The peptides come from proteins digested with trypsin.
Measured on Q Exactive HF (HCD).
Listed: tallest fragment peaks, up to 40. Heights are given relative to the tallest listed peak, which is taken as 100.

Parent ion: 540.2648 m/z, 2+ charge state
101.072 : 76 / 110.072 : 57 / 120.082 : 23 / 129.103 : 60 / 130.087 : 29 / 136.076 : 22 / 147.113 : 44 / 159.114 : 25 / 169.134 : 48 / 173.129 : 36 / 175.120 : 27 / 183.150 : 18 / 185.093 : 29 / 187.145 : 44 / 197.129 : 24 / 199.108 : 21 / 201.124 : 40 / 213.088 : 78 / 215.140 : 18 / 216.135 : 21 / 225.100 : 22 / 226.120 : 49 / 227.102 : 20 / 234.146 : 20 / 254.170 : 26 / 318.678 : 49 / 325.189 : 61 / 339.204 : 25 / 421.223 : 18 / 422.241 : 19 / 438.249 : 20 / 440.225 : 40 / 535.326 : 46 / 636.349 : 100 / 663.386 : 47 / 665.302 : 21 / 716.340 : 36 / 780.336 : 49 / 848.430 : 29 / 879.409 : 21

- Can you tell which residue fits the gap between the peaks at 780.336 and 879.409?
  The observed gap, 99.073, agrees with the residue mass of valine (V), 99.068.

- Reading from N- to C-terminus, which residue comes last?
  K (lysine).

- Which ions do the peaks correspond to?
  129.103 = y1-H2O, 110.072 = H immonium, 780.336 = y6, 147.113 = y1, 201.124 = b2, 173.129 = a2, 716.340 = y6-CH4SO, 130.087 = y1-NH3, 120.082 = F immonium, 665.302 = y5, 879.409 = y7

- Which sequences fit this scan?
  LSVN(+0.98)SHFM(+15.99)K [near certain, 98%]

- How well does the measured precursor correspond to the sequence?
  The error is +3.1 ppm, given a calculated m/z of 540.2631.

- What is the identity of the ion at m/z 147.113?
  Identity of m/z 147.113: y1 - the last residue (K), charge 1+.

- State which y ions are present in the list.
  y1, y5, y6 and y7.

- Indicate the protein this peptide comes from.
  Acyl carrier protein, mitochondrial (NDUFAB1, O14561), residues 98 to 106.